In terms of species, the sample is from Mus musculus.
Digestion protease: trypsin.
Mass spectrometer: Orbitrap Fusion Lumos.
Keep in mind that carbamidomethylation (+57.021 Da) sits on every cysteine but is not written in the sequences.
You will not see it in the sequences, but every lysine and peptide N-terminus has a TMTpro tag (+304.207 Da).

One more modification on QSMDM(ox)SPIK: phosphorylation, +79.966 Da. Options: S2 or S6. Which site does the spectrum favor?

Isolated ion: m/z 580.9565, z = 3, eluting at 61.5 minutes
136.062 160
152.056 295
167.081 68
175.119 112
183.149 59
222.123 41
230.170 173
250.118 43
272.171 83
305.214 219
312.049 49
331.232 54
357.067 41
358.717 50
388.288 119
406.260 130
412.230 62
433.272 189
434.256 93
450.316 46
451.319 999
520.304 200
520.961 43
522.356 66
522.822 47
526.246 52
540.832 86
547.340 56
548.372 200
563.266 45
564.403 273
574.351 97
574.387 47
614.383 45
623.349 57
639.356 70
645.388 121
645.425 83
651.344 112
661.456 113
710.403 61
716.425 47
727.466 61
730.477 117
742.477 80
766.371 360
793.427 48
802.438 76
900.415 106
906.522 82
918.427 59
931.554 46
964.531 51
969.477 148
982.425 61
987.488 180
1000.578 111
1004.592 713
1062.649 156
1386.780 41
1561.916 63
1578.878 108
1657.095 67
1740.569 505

Take b2 at 520.304, b3 at 651.344 and b4 at 766.371: this evidence fits S6 and not S2. S6 is the site: QSMDM(ox)S(ph)PIK.

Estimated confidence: 99%
Peak assignments:
451.319,y1
564.403,y2
661.456,y3
331.232,y3(2+)
433.272,b1
520.304,b2
651.344,b3
766.371,b4
730.477,y4-H3PO4
982.425,b6-H3PO4
623.349,a3
305.214,tag ion